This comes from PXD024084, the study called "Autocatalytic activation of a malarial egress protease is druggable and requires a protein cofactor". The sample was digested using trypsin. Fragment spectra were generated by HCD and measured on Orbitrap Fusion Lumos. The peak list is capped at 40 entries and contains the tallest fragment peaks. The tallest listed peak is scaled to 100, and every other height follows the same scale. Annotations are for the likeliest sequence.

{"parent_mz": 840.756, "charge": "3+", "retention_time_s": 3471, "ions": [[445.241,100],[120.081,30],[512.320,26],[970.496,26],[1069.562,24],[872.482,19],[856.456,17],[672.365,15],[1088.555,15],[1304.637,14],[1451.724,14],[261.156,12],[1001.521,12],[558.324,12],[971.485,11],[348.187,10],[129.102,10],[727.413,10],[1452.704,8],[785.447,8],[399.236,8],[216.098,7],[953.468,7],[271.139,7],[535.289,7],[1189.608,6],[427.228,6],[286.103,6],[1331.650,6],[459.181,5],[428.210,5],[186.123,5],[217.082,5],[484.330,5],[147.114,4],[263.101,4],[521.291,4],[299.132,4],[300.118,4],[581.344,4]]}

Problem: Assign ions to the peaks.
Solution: 120.081 imm F | 129.102 y1-H2O | 147.114 y1 | 216.098 internal SQ | 217.082 internal DT | 261.156 y2 | 263.101 internal FD | 271.139 internal NGV | 348.187 y3 | 399.236 b4 | 427.228 y4-H2O | 428.210 y4-NH3 | 445.241 y4 | 459.181 internal SQEN | 512.320 b5 | 535.289 b10++ | 558.324 y5 | 581.344 b6-H2O | 672.365 y6 | 727.413 b7 | 785.447 y7 | 856.456 b8 | 872.482 y8 | 953.468 b9-NH3 | 970.496 b9 | 1001.521 y9 | 1069.562 b10 | 1088.555 y10 | 1189.608 y11 | 1304.637 y12 | 1331.650 b12 | 1451.724 y13

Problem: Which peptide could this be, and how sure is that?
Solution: KNGVISQENVFDTSESLNLPSNK
Certainty: 99%

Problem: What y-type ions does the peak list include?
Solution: y1, y2, y3, y4, y5, y6, y7, y8, y9, y10, y11, y12 and y13.